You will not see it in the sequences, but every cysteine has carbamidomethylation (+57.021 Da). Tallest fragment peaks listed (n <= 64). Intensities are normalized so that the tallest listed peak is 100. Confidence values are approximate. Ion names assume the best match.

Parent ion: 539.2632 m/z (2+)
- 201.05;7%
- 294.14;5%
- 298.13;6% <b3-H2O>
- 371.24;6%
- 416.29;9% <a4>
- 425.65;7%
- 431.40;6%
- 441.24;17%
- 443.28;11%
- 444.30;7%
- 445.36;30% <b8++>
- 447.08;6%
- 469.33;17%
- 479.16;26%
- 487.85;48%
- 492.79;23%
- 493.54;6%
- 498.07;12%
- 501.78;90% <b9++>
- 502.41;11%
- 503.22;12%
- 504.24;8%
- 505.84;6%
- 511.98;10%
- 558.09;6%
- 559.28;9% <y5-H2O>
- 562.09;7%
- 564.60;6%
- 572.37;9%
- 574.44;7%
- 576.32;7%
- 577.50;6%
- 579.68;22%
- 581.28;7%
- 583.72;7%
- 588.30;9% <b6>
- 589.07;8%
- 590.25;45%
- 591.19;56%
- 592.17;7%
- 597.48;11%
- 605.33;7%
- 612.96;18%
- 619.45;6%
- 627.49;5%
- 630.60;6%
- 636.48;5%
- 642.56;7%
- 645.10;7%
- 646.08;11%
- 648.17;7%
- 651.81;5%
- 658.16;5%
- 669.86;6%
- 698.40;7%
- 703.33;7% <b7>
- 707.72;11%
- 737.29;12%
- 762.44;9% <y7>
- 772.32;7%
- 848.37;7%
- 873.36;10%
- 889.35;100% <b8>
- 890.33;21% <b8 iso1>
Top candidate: DTVKGSDWLG
Reliability: 99%
Mods: none
Chemical formula: C47H72N12O17
Precursor error: -1.8 ppm
Intensity explained: 32%
Cleavages seen: 5 of 9
Source protein: Probable succinate dehydrogenase [ubiquinone] flavoprotein subunit, mitochondrial (sdh1, Q9UTJ7)
Taxon: Schizosaccharomyces pombe
Neutral mass: 1076.512 Da

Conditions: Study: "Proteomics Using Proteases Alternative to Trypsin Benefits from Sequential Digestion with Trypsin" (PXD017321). The material is from Schizosaccharomyces pombe OY26. Sample details: strain: oy26; material: whole cell lysate; extract: in-gel digest with AspN. The protease used was Asp-N. MS instrument: LTQ Orbitrap Elite | fragmentation: CID. Expect fragment mass errors of up to 0.5 m/z.